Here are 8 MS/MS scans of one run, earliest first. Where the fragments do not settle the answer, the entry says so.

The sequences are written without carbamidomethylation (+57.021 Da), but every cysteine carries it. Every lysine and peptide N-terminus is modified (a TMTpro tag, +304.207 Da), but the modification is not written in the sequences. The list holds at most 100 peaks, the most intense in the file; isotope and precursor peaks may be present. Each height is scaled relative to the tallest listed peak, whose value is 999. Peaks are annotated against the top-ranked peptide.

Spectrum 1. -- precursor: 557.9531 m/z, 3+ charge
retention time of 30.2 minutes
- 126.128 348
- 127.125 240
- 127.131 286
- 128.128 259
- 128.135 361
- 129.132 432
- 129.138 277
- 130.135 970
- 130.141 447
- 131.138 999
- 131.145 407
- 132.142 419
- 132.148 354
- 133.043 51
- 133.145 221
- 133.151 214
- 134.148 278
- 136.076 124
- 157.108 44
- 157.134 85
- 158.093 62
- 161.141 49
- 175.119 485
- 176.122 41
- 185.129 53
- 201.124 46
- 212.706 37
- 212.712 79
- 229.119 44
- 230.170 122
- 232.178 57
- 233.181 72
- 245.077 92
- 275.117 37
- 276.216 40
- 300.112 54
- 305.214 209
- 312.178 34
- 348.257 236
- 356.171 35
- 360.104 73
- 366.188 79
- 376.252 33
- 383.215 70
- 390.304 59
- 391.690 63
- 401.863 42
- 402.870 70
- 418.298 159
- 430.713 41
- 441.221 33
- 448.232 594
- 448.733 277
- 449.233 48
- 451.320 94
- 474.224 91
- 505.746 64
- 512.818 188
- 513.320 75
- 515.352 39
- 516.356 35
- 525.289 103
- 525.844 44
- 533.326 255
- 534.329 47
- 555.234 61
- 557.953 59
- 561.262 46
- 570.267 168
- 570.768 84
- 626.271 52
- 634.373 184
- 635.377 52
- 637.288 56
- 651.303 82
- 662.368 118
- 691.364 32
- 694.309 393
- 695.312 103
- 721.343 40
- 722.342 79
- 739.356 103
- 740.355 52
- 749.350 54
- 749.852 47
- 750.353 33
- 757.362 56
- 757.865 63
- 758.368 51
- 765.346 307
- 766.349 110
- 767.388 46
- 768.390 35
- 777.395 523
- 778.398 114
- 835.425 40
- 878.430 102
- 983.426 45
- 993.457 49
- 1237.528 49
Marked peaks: {"126.128": "reporter ion", "127.125": "reporter ion", "127.131": "reporter ion", "128.128": "reporter ion", "128.135": "reporter ion", "129.132": "reporter ion", "129.138": "reporter ion", "130.135": "reporter ion", "130.141": "reporter ion", "131.138": "reporter ion", "131.145": "reporter ion", "132.142": "reporter ion", "132.148": "reporter ion", "133.043": "immonium C(cam)", "133.145": "reporter ion", "133.151": "reporter ion", "134.148": "reporter ion", "136.076": "immonium Y", "157.108": "y1-H2O", "157.134": "LA-CO internal", "158.093": "y1-NH3", "175.119": "y1", "176.122": "y1 13C", "185.129": "LA internal", "201.124": "DL-CO internal", "229.119": "DL internal", "245.077": "DE internal", "305.214": "cleaved tag", "356.171": "y5++", "360.104": "DED internal", "390.304": "a1", "391.690": "y6++", "418.298": "b1", "448.232": "y7++", "448.733": "y7++ 13C", "449.233": "y7++ 13C2", "474.224": "y3-NH3", "505.746": "y8++", "533.326": "b2", "534.329": "b2 13C", "557.953": "p+++", "561.262": "y9-H2O++", "570.267": "y9++", "570.768": "y9++ 13C", "634.373": "a3", "635.377": "a3 13C", "637.288": "y4-NH3", "662.368": "b3", "694.309": "y5-NH3", "695.312": "y5-NH3 13C", "765.346": "y6-NH3", "766.349": "y6-NH3 13C", "777.395": "b4", "778.398": "b4 13C", "878.430": "y7-NH3", "993.457": "y8-NH3", "1237.528": "y10-NH3"}
Best match: LDEDLAGYCRR
Estimated confidence: confident, 99%

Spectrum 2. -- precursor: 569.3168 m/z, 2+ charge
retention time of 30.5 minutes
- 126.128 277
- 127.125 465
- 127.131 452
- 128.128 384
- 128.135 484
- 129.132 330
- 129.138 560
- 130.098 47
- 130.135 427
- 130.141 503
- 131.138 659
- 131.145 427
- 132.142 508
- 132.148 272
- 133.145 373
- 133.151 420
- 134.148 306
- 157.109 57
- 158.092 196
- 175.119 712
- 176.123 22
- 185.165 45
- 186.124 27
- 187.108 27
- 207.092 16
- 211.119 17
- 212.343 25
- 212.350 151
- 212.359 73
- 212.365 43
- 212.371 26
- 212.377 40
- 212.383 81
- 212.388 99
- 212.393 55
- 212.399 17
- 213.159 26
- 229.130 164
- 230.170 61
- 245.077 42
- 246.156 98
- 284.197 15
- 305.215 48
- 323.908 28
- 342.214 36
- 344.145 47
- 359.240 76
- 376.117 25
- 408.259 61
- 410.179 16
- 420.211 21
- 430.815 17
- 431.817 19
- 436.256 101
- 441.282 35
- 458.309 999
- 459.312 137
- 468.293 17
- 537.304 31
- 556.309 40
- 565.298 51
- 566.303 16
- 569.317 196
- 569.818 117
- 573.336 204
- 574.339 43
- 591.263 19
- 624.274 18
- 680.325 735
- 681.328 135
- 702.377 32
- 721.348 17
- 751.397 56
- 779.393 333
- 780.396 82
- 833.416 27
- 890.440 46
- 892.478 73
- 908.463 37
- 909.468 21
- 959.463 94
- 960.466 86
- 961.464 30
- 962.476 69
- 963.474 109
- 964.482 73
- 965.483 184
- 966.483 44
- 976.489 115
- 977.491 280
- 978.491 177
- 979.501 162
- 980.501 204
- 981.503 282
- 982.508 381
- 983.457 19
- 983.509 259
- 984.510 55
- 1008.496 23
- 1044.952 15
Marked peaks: {"126.128": "reporter ion", "127.125": "reporter ion", "127.131": "reporter ion", "128.128": "reporter ion", "128.135": "reporter ion", "129.132": "reporter ion", "129.138": "reporter ion", "130.135": "reporter ion", "130.141": "reporter ion", "131.138": "reporter ion", "131.145": "reporter ion", "132.142": "reporter ion", "132.148": "reporter ion", "133.145": "reporter ion", "133.151": "reporter ion", "134.148": "reporter ion", "157.109": "y1-H2O", "158.092": "y1-NH3", "175.119": "y1", "176.123": "y1 13C", "185.165": "VI-CO internal", "213.159": "VI internal", "229.130": "y2-NH3", "245.077": "ED internal", "246.156": "y2", "284.197": "VIA internal", "305.215": "cleaved tag", "342.214": "y3-NH3", "344.145": "EDV internal", "359.240": "y3", "408.259": "a1", "436.256": "b1", "441.282": "y4-NH3", "458.309": "y4", "459.312": "y4 13C", "537.304": "a2", "556.309": "y5-NH3", "565.298": "b2", "566.303": "b2 13C", "569.317": "p++", "569.818": "p++ 13C", "573.336": "y5", "574.339": "y5 13C", "680.325": "b3", "681.328": "b3 13C", "702.377": "y6", "751.397": "a4", "779.393": "b4", "780.396": "b4 13C", "892.478": "b5"}
Best match: MEDVIAR
Estimated confidence: confident, 99%

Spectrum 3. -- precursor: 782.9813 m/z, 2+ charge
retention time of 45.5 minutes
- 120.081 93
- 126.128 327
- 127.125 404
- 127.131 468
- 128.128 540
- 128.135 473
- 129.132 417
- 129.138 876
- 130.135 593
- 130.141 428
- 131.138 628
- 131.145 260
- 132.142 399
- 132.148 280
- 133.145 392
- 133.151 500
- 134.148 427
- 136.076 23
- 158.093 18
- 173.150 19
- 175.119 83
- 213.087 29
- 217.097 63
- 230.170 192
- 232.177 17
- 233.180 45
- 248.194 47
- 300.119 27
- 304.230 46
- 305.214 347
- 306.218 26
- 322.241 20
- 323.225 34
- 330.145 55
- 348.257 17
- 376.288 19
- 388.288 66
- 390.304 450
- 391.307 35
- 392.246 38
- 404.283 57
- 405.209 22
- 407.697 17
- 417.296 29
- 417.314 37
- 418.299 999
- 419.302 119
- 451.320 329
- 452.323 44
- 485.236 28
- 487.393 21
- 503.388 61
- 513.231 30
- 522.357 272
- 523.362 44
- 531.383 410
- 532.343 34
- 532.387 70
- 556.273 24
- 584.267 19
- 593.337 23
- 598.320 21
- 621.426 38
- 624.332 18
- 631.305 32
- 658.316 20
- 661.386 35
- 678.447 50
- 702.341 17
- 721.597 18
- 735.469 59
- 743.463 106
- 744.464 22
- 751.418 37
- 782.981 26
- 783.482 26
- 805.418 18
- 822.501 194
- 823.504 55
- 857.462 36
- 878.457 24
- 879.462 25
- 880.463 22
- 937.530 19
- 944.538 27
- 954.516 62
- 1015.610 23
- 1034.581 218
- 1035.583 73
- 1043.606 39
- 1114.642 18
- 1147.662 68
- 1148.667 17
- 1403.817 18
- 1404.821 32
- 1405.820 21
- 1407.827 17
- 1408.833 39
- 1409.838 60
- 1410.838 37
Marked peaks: {"126.128": "reporter ion", "127.125": "reporter ion", "127.131": "reporter ion", "128.128": "reporter ion", "128.135": "reporter ion", "129.132": "reporter ion", "129.138": "reporter ion", "130.135": "reporter ion", "130.141": "reporter ion", "131.138": "reporter ion", "131.145": "reporter ion", "132.142": "reporter ion", "132.148": "reporter ion", "133.145": "reporter ion", "133.151": "reporter ion", "134.148": "reporter ion", "213.087": "PD internal", "300.119": "PDS internal", "305.214": "cleaved tag", "306.218": "cleaved tag 13C", "390.304": "a1", "391.307": "a1 13C", "418.299": "b1", "419.302": "b1 13C", "451.320": "y1", "452.323": "y1 13C", "503.388": "a2", "513.231": "PDSGGV internal", "522.357": "y2", "523.362": "y2 13C", "531.383": "b2", "532.387": "b2 13C", "621.426": "y3", "678.447": "y4", "735.469": "y5", "743.463": "b4", "744.464": "b4 13C", "782.981": "p++", "783.482": "p++ 13C", "822.501": "y6", "823.504": "y6 13C", "937.530": "y7", "944.538": "b7", "1015.610": "a8", "1034.581": "y8", "1035.583": "y8 13C", "1043.606": "b8", "1114.642": "b9", "1147.662": "y9", "1148.667": "y9 13C"}
Best match: ILPDSGGVAK
Estimated confidence: confident, 99%

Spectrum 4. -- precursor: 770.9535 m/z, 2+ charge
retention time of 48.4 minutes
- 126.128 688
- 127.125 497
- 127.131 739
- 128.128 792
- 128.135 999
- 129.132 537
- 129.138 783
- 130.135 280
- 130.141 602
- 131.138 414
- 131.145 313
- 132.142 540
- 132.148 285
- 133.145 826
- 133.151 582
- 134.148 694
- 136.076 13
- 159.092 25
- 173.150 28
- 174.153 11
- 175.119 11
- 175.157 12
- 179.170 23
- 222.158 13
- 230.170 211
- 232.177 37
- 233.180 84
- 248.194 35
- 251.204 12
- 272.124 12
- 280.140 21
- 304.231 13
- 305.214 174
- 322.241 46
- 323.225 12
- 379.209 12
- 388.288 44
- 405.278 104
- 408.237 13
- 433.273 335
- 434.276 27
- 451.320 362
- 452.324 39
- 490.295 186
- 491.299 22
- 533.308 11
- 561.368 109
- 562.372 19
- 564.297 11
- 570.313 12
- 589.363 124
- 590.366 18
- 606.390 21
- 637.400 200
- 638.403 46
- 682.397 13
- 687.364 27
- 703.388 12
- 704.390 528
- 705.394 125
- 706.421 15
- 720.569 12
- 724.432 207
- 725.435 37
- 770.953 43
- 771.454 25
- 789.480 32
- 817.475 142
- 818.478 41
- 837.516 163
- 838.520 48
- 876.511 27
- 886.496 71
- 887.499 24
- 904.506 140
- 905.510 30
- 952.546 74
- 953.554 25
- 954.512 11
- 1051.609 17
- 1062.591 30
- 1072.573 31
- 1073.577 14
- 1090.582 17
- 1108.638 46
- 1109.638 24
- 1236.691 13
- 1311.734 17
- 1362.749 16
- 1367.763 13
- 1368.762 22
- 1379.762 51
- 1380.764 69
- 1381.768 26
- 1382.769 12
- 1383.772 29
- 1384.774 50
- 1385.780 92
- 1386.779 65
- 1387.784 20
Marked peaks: {"126.128": "reporter ion", "127.125": "reporter ion", "127.131": "reporter ion", "128.128": "reporter ion", "128.135": "reporter ion", "129.132": "reporter ion", "129.138": "reporter ion", "130.135": "reporter ion", "130.141": "reporter ion", "131.138": "reporter ion", "131.145": "reporter ion", "132.142": "reporter ion", "132.148": "reporter ion", "133.145": "reporter ion", "133.151": "reporter ion", "134.148": "reporter ion", "159.092": "immonium W", "272.124": "GVD internal", "305.214": "cleaved tag", "405.278": "a1", "433.273": "b1", "434.276": "b1 13C", "451.320": "y1", "452.324": "y1 13C", "490.295": "b2", "491.299": "b2 13C", "561.368": "a3", "562.372": "a3 13C", "589.363": "b3", "590.366": "b3 13C", "637.400": "y2", "638.403": "y2 13C", "687.364": "b4-NH3", "704.390": "b4", "705.394": "b4 13C", "706.421": "y3-H2O", "724.432": "y3", "725.435": "y3 13C", "770.953": "p++", "771.454": "p++ 13C", "789.480": "a5", "817.475": "b5", "818.478": "b5 13C", "837.516": "y4", "838.520": "y4 13C", "876.511": "a6", "886.496": "b6-H2O", "887.499": "b6-H2O 13C", "904.506": "b6", "905.510": "b6 13C", "952.546": "y5", "953.554": "y5 13C", "1051.609": "y6", "1062.591": "a7", "1072.573": "b7-H2O", "1073.577": "b7-H2O 13C", "1090.582": "b7", "1108.638": "y7", "1109.638": "y7 13C"}
Best match: QGVDLSWK
Estimated confidence: confident, 99%

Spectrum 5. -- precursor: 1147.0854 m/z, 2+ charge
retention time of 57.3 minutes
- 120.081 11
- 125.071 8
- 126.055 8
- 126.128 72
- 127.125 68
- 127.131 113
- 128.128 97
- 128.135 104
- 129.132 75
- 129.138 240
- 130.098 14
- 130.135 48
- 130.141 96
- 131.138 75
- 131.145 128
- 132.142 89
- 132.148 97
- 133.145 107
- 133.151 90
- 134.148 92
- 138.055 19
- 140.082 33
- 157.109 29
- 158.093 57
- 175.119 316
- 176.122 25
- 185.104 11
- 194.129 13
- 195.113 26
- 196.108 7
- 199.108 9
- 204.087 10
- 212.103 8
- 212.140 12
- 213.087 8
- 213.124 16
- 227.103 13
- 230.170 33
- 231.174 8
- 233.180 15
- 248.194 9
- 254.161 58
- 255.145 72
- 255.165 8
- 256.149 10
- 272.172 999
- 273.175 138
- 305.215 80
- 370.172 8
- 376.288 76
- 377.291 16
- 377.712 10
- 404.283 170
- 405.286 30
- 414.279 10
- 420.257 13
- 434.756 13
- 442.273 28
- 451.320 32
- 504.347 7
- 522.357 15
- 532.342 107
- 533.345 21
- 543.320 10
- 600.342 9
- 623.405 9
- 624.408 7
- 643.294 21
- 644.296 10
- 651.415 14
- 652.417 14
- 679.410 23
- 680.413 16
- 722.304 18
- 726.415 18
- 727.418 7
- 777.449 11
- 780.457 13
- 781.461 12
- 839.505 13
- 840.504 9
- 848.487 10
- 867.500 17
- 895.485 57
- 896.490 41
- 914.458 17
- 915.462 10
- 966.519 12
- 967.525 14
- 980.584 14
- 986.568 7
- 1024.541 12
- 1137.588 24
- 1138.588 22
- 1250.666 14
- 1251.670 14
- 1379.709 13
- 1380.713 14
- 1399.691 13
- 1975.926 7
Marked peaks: {"120.081": "immonium F", "126.128": "reporter ion", "127.125": "reporter ion", "127.131": "reporter ion", "128.128": "reporter ion", "128.135": "reporter ion", "129.132": "reporter ion", "129.138": "reporter ion", "130.135": "reporter ion", "130.141": "reporter ion", "131.138": "reporter ion", "131.145": "reporter ion", "132.142": "reporter ion", "132.148": "reporter ion", "133.145": "reporter ion", "133.151": "reporter ion", "134.148": "reporter ion", "157.109": "y1-H2O", "158.093": "y1-NH3", "175.119": "y1", "176.122": "y1 13C", "199.108": "EP-CO internal", "213.087": "DP internal", "227.103": "EP internal", "254.161": "y2-H2O", "255.145": "y2-NH3", "255.165": "y2-H2O 13C", "256.149": "y2-NH3 13C", "272.172": "y2", "273.175": "y2 13C", "305.215": "cleaved tag", "370.172": "y3-NH3", "376.288": "a1", "377.291": "a1 13C", "404.283": "b1", "405.286": "b1 13C", "504.347": "a2", "532.342": "b2", "533.345": "b2 13C", "643.294": "PETSLD internal", "644.296": "PETSLD internal 13C", "651.415": "a3", "679.410": "b3", "680.413": "b3 13C", "780.457": "b4", "781.461": "b4 13C", "895.485": "b5", "896.490": "b5 13C", "914.458": "y8", "915.462": "y8 13C", "966.519": "b6", "967.525": "b6 13C", "1137.588": "b8", "1138.588": "b8 13C", "1250.666": "b9", "1251.670": "b9 13C", "1379.709": "b10", "1380.713": "b10 13C"}
Best match: VQFTDAGNLEPETSLDPR
Estimated confidence: confident, 99%

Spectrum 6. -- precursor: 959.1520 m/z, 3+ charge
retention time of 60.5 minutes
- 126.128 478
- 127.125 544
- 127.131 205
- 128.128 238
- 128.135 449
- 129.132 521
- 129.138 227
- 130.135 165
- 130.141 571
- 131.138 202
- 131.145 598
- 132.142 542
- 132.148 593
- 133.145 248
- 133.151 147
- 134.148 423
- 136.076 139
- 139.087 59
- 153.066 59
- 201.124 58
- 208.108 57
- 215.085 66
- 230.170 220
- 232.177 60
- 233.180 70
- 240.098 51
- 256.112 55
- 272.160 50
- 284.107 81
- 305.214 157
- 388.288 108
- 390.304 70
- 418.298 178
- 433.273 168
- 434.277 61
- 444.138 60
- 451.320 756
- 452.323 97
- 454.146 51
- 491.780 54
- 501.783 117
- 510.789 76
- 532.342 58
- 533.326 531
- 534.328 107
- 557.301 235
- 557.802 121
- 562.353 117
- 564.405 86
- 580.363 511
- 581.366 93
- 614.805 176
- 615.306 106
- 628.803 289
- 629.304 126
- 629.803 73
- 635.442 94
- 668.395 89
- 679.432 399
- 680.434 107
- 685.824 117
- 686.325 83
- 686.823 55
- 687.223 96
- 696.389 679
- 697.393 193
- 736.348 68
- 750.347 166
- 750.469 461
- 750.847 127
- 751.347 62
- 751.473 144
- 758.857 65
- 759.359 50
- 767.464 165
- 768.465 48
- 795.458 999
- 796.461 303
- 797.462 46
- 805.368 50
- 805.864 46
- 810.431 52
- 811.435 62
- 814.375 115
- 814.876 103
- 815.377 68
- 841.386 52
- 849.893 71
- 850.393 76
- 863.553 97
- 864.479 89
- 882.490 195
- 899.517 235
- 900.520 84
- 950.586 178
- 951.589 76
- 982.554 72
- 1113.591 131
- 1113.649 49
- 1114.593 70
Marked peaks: {"126.128": "reporter ion", "127.125": "reporter ion", "127.131": "reporter ion", "128.128": "reporter ion", "128.135": "reporter ion", "129.132": "reporter ion", "129.138": "reporter ion", "130.135": "reporter ion", "130.141": "reporter ion", "131.138": "reporter ion", "131.145": "reporter ion", "132.142": "reporter ion", "132.148": "reporter ion", "133.145": "reporter ion", "133.151": "reporter ion", "134.148": "reporter ion", "136.076": "immonium Y", "201.124": "SL internal", "272.160": "SLA internal", "305.214": "cleaved tag", "390.304": "a1", "418.298": "b1", "451.320": "y1", "452.323": "y1 13C", "533.326": "b2", "534.328": "b2 13C", "562.353": "y2-H2O", "580.363": "y2", "581.366": "y2 13C", "668.395": "a3", "679.432": "y3", "680.434": "y3 13C", "696.389": "b3", "697.393": "b3 13C", "750.469": "y4", "751.473": "y4 13C", "767.464": "a4", "768.465": "a4 13C", "795.458": "b4", "796.461": "b4 13C", "797.462": "b4 13C2", "863.553": "y5", "864.479": "b5-H2O", "882.490": "b5", "950.586": "y6", "951.589": "y6 13C", "1113.649": "y7"}
Best match: LDYVSMM[Oxidation]CNEQAYSLAVEK
Estimated confidence: possible, 45%
Not ruled out: LDYVSM[Oxidation]MCNEQAYSLAVEK (possible, 40%)

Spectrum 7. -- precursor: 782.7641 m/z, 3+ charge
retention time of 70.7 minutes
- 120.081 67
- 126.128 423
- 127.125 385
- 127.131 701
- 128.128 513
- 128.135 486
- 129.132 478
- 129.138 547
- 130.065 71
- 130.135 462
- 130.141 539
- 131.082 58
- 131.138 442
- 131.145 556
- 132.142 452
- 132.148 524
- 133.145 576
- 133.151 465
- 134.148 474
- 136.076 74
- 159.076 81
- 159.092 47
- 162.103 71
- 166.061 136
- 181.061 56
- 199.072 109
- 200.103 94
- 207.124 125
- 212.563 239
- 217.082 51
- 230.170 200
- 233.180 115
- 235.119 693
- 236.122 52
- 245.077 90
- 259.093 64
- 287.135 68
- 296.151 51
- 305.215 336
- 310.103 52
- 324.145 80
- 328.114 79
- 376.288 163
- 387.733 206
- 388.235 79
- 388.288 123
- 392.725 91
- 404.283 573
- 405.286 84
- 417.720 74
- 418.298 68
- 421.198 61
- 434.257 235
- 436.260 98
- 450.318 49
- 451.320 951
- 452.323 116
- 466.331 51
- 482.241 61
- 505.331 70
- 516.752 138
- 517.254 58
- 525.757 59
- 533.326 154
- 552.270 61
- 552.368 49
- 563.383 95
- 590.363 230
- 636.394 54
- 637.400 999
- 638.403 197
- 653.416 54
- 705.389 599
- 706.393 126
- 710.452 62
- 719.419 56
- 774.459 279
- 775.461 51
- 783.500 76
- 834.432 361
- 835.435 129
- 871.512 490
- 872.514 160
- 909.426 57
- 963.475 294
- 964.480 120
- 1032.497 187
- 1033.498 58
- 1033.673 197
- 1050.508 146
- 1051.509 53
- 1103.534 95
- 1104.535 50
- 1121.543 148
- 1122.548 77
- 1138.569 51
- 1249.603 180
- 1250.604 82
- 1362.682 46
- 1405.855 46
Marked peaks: {"126.128": "reporter ion", "127.125": "reporter ion", "127.131": "reporter ion", "128.128": "reporter ion", "128.135": "reporter ion", "129.132": "reporter ion", "129.138": "reporter ion", "130.135": "reporter ion", "130.141": "reporter ion", "131.082": "SA-CO internal", "131.138": "reporter ion", "131.145": "reporter ion", "132.142": "reporter ion", "132.148": "reporter ion", "133.145": "reporter ion", "133.151": "reporter ion", "134.148": "reporter ion", "159.076": "SA internal", "159.092": "immonium W", "199.072": "ES-H2O internal", "200.103": "AQ internal", "207.124": "PH-CO internal", "217.082": "ES internal", "235.119": "PH internal", "236.122": "PH internal 13C", "245.077": "DE internal", "259.093": "EE internal", "287.135": "SAQ internal", "296.151": "HW-CO internal", "305.215": "cleaved tag", "324.145": "HW internal", "376.288": "a1", "387.733": "y3++", "388.235": "y3++ 13C", "404.283": "b1", "405.286": "b1 13C", "421.198": "PHW internal", "436.260": "y4++", "451.320": "y1", "452.323": "y1 13C", "590.363": "b2", "637.400": "y2", "638.403": "y2 13C", "705.389": "b3", "706.393": "b3 13C", "774.459": "y3", "775.461": "y3 13C", "834.432": "b4", "835.435": "b4 13C", "871.512": "y4", "872.514": "y4 13C", "963.475": "b5", "964.480": "b5 13C", "1032.497": "b6-H2O", "1033.498": "b6-H2O 13C", "1050.508": "b6", "1051.509": "b6 13C", "1103.534": "b7-H2O", "1104.535": "b7-H2O 13C", "1121.543": "b7", "1122.548": "b7 13C", "1249.603": "b8", "1250.604": "b8 13C", "1362.682": "b9"}
Best match: VWDEESAQLLPHWK
Estimated confidence: confident, 99%

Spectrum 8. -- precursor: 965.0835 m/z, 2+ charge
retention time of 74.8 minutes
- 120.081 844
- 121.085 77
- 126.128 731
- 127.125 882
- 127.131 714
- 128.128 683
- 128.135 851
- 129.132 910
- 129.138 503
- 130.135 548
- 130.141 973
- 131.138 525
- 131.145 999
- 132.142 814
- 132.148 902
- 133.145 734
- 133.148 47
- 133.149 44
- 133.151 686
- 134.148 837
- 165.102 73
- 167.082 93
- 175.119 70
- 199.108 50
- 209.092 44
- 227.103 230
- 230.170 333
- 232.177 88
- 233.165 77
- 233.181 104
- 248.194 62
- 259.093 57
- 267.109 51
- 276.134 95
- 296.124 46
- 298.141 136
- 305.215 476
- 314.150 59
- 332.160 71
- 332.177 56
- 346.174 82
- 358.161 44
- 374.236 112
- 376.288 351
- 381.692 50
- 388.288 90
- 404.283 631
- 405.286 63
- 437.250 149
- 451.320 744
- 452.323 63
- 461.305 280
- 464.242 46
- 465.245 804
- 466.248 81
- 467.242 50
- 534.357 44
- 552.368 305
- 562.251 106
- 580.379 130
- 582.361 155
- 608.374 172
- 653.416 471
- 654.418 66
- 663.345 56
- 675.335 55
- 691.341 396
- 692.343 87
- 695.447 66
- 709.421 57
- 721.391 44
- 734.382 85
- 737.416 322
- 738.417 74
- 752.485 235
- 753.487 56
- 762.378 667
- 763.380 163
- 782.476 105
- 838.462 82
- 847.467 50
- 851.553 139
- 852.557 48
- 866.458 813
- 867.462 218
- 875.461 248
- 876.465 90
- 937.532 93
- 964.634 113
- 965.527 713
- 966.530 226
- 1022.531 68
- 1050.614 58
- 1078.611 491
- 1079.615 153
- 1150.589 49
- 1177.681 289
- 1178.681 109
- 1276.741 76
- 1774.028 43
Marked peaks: {"120.081": "immonium F", "121.085": "immonium F 13C", "126.128": "reporter ion", "127.125": "reporter ion", "127.131": "reporter ion", "128.128": "reporter ion", "128.135": "reporter ion", "129.132": "reporter ion", "129.138": "reporter ion", "130.135": "reporter ion", "130.141": "reporter ion", "131.138": "reporter ion", "131.145": "reporter ion", "132.142": "reporter ion", "132.148": "reporter ion", "133.145": "reporter ion", "133.148": "reporter ion", "133.149": "reporter ion", "133.151": "reporter ion", "134.148": "reporter ion", "259.093": "EE internal", "305.215": "cleaved tag", "358.161": "EEV internal", "376.288": "a1", "404.283": "b1", "405.286": "b1 13C", "451.320": "y1", "452.323": "y1 13C", "461.305": "b2", "534.357": "y2-H2O", "552.368": "y2", "580.379": "a3", "608.374": "b3", "653.416": "y3", "654.418": "y3 13C", "709.421": "a4", "737.416": "b4", "738.417": "b4 13C", "752.485": "y4", "753.487": "y4 13C", "838.462": "a5", "851.553": "y5", "852.557": "y5 13C", "866.458": "b5", "867.462": "b5 13C", "1050.614": "a7", "1078.611": "b7", "1079.615": "b7 13C", "1177.681": "b8", "1178.681": "b8 13C", "1276.741": "b9"}
Best match: VGFEEVIVVTTK
Estimated confidence: confident, 99%

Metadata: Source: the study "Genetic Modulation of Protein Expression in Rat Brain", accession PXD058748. The sample comes from Rattus norvegicus. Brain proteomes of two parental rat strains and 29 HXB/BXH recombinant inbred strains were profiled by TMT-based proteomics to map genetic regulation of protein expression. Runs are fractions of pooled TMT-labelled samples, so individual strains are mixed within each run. The sample: material: whole brain. The protease used was trypsin. Spectra were acquired by HCD fragmentation; the instrument was Orbitrap Fusion.